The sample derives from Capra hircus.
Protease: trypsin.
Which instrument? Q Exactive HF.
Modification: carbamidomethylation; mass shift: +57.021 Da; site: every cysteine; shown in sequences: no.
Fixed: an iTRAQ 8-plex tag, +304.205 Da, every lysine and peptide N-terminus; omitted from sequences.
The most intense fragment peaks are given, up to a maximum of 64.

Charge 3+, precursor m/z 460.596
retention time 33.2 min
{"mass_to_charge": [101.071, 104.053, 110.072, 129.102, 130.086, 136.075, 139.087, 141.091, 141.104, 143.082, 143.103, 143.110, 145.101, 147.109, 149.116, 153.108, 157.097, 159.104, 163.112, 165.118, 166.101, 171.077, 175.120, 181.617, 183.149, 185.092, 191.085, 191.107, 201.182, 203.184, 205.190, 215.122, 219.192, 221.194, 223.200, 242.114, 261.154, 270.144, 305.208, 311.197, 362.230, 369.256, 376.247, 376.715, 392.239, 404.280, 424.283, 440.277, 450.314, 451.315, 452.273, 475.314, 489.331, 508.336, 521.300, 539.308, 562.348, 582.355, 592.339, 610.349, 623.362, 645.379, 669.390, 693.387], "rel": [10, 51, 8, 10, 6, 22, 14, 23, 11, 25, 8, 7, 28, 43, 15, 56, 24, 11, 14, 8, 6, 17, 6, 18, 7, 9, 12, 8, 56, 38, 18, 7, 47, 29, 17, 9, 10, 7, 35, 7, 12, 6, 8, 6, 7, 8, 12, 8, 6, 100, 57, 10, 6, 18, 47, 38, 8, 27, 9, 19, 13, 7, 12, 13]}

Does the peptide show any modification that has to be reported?
None.

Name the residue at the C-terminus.
Lysine, K.

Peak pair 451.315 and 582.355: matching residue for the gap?
Spacing 131.040 -> methionine (M), residue mass 131.040.

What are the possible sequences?
FSATSMK
Probability: 0.99
Lower-ranked matches: n/a

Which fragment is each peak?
{"104.053": "M immonium", "376.715": "y4-H2O(2+)", "424.283": "a1", "451.315": "y1", "452.273": "b1", "521.300": "b2-H2O", "539.308": "b2", "582.355": "y2", "592.339": "b3-H2O", "610.349": "b3", "669.390": "y3", "693.387": "b4-H2O"}